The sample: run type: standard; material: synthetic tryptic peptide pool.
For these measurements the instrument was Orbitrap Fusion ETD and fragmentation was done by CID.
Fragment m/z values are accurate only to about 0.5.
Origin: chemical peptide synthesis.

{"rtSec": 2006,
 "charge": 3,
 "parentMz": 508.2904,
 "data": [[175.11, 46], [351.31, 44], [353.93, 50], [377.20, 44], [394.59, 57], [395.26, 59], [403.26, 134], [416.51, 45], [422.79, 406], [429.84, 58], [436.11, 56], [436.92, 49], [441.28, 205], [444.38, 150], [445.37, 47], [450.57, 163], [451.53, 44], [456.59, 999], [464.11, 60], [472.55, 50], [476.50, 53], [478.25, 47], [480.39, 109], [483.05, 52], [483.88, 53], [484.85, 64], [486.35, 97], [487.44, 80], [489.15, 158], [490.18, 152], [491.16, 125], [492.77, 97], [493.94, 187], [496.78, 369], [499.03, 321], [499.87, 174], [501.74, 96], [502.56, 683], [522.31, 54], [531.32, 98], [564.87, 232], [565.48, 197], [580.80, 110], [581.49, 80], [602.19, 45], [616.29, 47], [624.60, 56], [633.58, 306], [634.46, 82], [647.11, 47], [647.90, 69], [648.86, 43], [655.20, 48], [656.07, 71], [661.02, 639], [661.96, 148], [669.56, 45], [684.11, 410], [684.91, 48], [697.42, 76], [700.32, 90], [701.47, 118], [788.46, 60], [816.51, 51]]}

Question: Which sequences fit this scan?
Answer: GVTHLNISGLKMPR
ID confidence: very high, 99%

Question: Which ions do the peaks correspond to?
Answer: 175.11 -> y1, 395.26 -> b4, 403.26 -> y3, 422.79 -> y11 3+, 456.59 -> y12 3+, 480.39 -> a5, 496.78 -> b10 2+, 502.56 -> prec-H2O 3+, 531.32 -> y4, 564.87 -> y10 2+, 633.58 -> y11 2+, 684.11 -> y12 2+, 701.47 -> y6, 788.46 -> y7

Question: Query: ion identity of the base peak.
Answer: The m/z 456.59 peak is y12 3+, meaning the last 12 residues (THLNISGLKMPR), charge 3+.

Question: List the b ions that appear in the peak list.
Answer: b4 and b10.

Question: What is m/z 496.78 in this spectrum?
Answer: m/z 496.78 = b10 2+; the first 10 residues (GVTHLNISGL), charge 2+.

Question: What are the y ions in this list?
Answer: y1, y3, y4, y6, y7, y10, y11 and y12.